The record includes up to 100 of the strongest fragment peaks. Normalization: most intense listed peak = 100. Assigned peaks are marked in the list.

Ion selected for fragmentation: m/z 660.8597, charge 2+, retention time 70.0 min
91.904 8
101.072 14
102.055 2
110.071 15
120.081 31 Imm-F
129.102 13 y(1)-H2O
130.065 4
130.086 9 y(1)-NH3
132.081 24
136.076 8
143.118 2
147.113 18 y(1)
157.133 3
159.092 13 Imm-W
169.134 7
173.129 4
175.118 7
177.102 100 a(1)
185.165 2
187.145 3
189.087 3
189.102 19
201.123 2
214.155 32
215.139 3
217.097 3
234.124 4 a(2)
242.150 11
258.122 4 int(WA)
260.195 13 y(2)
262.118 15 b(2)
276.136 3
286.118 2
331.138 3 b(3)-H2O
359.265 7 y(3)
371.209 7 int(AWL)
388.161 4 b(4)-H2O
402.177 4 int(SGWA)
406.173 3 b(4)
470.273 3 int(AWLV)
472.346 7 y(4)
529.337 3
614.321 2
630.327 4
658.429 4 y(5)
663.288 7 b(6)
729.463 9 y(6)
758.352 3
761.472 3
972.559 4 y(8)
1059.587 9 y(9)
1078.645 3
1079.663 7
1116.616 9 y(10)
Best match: [Carbamidomethyl]-FGSGWAWLVLK
Confidence: 85%
Also possible: nothing close
Modified residues: carbamidomethylation on the N-terminus
Chemical formula: C66H93N15O14
Calculated monoisotopic mass: 1319.7026 Da
Error: +1.7 ppm
Matched intensity: 59%
Cleavages seen: 10 of 10
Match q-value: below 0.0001
Neutral mass: 1319.705 Da

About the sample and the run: Protease for the digest: trypsin. Peptides were fragmented with HCD and the spectra were recorded on Q Exactive HF.